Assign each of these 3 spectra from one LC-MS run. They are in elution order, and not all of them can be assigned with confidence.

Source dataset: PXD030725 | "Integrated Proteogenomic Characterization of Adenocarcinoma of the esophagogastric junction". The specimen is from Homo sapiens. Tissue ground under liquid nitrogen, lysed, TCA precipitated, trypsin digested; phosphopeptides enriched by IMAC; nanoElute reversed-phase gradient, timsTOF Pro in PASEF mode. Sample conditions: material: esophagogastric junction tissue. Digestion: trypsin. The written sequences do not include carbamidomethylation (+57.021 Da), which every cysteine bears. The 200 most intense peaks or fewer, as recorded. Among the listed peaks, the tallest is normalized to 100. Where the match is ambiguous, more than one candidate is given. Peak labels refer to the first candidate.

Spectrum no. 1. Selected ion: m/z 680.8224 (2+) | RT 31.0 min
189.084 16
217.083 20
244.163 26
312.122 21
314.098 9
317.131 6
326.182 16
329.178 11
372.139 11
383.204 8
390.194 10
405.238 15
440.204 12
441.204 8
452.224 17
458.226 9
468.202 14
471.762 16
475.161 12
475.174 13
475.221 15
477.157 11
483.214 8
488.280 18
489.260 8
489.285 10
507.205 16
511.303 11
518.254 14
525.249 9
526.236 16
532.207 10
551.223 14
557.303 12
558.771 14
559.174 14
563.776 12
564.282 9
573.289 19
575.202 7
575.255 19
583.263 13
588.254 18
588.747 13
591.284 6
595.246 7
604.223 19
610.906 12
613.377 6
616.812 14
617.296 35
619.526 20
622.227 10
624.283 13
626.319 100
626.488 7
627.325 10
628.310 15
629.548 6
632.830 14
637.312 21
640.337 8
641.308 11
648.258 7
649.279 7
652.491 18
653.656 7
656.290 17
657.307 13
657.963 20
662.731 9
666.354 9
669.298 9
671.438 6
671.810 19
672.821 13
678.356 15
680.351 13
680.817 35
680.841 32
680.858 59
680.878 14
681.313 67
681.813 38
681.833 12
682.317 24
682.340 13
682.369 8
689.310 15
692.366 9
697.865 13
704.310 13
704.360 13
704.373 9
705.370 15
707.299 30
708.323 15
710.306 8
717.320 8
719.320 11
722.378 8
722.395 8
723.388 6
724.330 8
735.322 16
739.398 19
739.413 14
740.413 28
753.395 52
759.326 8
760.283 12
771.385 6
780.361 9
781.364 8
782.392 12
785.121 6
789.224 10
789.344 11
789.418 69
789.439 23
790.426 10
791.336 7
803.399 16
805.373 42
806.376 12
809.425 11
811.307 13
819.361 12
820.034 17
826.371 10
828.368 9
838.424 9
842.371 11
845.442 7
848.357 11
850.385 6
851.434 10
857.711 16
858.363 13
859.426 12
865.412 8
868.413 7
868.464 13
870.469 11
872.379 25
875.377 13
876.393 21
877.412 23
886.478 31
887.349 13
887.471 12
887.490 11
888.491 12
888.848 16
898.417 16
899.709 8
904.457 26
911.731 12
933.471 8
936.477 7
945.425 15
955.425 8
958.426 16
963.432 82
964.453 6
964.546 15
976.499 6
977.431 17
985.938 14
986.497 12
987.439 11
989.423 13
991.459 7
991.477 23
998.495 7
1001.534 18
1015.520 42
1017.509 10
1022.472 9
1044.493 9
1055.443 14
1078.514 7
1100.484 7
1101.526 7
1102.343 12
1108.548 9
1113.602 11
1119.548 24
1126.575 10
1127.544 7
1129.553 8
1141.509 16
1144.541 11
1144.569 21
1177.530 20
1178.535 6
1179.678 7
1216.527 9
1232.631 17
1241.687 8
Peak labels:
489.26  y(4)
626.32  y(5) +H
739.41  y(6) +I
886.48  y(7) +F
1015.52  y(8) +E
1144.57  y(9) +E
637.31  y(10)++ +E
217.08  b(2) +SE
475.16  b(4) +EE
622.23  b(5) +F
735.32  b(6) +I
872.38  b(7) +H
722.38  y(6)-NH3
998.50  y(8)-NH3
1127.54  y(9)-NH3
563.78  y(9)-H2O++
628.31  y(10)-H2O++
604.22  b(5)-H2O
717.32  b(6)-H2O
189.08  a(2)
671.81  parent-H2O++
564.28  y(9)-H2O++ 13C
627.33  y(5) 13C
723.39  y(6)-NH3 13C
Candidate peptides: {"SEEEFIHINN[Deamidated]K": "very likely"}
Share of listed intensity explained: 15%
Protein match: Lysine--tRNA ligase (KARS1, Q15046)
Species: Homo sapiens

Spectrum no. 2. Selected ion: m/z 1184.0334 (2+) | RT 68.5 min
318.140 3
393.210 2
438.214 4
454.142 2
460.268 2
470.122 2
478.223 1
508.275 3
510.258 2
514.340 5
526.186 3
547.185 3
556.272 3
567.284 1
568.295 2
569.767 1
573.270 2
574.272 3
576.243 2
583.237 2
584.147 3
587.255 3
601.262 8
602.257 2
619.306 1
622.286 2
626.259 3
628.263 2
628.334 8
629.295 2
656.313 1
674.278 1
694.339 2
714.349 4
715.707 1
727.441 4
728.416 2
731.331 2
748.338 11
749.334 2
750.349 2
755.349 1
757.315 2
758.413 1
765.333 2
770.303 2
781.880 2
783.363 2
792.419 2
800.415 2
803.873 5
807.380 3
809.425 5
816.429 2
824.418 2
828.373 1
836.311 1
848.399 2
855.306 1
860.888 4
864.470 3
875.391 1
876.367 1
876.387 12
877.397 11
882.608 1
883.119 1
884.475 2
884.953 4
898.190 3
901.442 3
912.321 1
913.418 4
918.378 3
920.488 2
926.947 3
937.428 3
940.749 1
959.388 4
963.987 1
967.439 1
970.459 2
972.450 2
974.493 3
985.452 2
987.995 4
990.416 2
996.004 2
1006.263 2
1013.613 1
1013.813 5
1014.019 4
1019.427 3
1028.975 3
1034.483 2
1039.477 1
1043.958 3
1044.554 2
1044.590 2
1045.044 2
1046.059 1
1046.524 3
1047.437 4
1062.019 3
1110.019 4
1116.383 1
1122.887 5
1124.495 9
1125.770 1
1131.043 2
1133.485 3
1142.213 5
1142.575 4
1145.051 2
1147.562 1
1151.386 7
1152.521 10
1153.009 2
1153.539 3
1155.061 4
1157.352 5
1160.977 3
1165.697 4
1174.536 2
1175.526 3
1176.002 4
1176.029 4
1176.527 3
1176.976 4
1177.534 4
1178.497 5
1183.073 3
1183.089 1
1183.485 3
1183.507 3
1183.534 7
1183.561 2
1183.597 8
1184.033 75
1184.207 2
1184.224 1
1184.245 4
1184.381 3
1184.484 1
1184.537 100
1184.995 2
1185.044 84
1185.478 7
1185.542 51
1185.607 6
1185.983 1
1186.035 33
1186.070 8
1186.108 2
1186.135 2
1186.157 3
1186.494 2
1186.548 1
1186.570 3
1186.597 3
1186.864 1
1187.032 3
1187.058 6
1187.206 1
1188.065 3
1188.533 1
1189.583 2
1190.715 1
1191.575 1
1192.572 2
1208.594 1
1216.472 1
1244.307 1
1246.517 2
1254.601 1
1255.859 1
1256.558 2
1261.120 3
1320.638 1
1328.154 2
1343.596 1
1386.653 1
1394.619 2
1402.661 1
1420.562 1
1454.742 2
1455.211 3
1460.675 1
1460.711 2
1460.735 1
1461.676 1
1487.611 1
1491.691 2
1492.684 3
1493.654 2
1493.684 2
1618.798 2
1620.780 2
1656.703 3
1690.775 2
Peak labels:
556.27  y(5)
714.35  y(7) +SA
990.42  y(9) +M[Oxidation]E
1047.44  y(10) +G
1394.62  y(13) +SFI
1491.69  y(14) +P
601.26  b(5)
748.34  b(6) +F
876.39  b(7) +Q
1320.64  b(11)
1124.50  b(20)++
875.39  y(16)-NH3++
1460.68  b(13)-CH4SO
573.27  a(5)
848.40  a(7)
1175.53  parent-NH3++
1184.03  parent++
877.40  b(7) 13C
1176.03  parent-NH3++ 13C
1176.53  parent-NH3++ 13C2
1461.68  b(13)-CH4SO 13C
1492.68  y(14) 13C
1493.68  y(14) 13C2
Candidate peptides: {"CPETLFQPSFIGM[Oxidation]ESAGIHET": "toss-up"}

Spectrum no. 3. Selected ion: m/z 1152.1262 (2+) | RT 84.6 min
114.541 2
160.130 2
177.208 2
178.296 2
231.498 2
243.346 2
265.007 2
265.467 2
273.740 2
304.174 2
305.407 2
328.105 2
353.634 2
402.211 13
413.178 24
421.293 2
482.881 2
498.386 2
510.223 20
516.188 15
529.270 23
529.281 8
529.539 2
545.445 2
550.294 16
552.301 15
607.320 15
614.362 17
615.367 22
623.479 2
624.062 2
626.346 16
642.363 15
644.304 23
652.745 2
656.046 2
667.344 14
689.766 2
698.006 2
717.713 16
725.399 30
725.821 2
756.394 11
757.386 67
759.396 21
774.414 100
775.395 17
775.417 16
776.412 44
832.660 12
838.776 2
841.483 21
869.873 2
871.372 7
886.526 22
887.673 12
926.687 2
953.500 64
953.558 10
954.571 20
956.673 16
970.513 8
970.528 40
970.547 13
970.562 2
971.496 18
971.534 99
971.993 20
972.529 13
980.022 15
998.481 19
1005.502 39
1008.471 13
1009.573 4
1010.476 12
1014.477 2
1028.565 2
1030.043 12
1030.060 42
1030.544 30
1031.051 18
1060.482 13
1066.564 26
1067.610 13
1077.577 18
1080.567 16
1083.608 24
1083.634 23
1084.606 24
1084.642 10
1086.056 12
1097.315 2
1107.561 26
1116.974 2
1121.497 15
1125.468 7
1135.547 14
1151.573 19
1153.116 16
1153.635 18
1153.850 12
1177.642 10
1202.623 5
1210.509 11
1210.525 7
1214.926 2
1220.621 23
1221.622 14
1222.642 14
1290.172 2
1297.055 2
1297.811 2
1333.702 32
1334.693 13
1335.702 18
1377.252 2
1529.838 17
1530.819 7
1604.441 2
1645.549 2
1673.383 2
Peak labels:
774.41  y(7)
970.53  y(9) +PV
1083.61  y(10) +L
550.29  b(5)
1008.47  b(10)
1107.56  b(11) +V
1220.62  b(12) +I
1333.70  b(13) +L
667.34  b(13)++
1529.84  b(15) +PV
980.02  b(19)++
757.39  y(7)-NH3
953.50  y(9)-NH3
304.17  b(3)-H2O
1202.62  b(12)-H2O
971.50  b(19)-NH3++
1077.58  b(21)-NH3++
642.36  int PAFNVI
775.42  y(7) 13C
971.99  b(19)-NH3++ 13C
1084.61  y(10) 13C
1221.62  b(12) 13C
Candidate peptides: {"HIADLAGNSEVILPVPAFNVIN": "likely"}